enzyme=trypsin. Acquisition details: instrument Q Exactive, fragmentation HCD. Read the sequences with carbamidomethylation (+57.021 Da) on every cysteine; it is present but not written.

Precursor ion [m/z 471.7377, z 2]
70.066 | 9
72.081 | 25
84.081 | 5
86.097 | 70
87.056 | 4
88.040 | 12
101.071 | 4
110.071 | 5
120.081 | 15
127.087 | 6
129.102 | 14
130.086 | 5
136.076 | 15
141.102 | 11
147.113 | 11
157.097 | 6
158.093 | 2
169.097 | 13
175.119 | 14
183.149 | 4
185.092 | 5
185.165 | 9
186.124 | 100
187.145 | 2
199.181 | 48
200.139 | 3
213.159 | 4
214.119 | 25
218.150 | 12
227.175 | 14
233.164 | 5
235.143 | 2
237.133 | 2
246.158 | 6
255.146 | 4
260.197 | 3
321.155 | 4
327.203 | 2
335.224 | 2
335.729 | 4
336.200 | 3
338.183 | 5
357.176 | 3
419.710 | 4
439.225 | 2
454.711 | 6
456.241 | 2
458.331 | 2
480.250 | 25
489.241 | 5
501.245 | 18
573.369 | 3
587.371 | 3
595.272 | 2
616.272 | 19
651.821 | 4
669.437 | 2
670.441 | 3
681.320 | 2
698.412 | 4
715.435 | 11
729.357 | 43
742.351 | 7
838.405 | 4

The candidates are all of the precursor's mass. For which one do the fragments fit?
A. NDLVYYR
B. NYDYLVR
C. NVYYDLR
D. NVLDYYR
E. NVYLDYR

Option D. b and y ions matched in the spectrum: 3 for A, 1 for B, 3 for C, 7 for D and 4 for E.

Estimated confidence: confident, 99%
Peak assignments: 72.081 [V immonium]; 86.097 [L/I immonium]; 87.056 [a1]; 88.040 [D immonium]; 136.076 [Y immonium]; 158.093 [y1-NH3]; 175.119 [y1]; 185.165 [VL-CO internal]; 186.124 [a2]; 213.159 [VL internal]; 214.119 [b2]; 321.155 [y2-NH3]; 327.203 [b3]; 338.183 [y2]; 501.245 [y3]; 616.272 [y4]; 729.357 [y5]